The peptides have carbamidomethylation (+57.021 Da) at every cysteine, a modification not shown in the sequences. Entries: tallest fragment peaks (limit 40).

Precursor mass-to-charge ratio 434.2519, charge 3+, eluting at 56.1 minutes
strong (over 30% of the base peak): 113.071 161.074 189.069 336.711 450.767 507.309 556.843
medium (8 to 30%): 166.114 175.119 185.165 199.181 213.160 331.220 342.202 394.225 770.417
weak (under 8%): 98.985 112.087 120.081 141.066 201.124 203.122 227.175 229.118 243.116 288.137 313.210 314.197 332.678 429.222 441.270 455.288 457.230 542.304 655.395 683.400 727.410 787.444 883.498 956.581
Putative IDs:
#1 GMVLLDLLDRR - almost certain, 99%
Formula: C56H101N17O16S | Calculated mass: 1299.7333 Da | Precursor error: +0.4 ppm | Share of listed intensity explained: 80% | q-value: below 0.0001 | Residues the ladder does not order: G1-M2, L7-D9
Assignments: 175.119: y1, 331.220: y2, 166.114: y2++, 336.711: y5++, 787.444: y6, 394.225: y6++, 450.767: y7++, 507.309: y8++, 556.843: y9++, 189.069: b2, 288.137: b3, 313.210: y2-H2O, 314.197: y2-NH3, 429.222: y3-NH3, 542.304: y4-NH3, 655.395: y5-NH3, 770.417: y6-NH3, 883.498: y7-NH3, 161.074: a2, 185.165: int. VL-CO, 199.181: int. LL-CO, 201.124: int. LD-CO, 213.160: int. VL, 227.175: int. LL, 229.118: int. LD, 342.202: int. LLD, 441.270: int. VLLD, 455.288: int. LLDL, 457.230: int. DLLD, 112.087: imm R-NH3

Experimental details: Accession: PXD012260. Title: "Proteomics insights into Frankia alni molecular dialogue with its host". This one is from Frankia alni ACN14a. Conditions of this sample: strain: ACN14a. The proteins underwent trypsin digestion. Spectrometer: Q Exactive.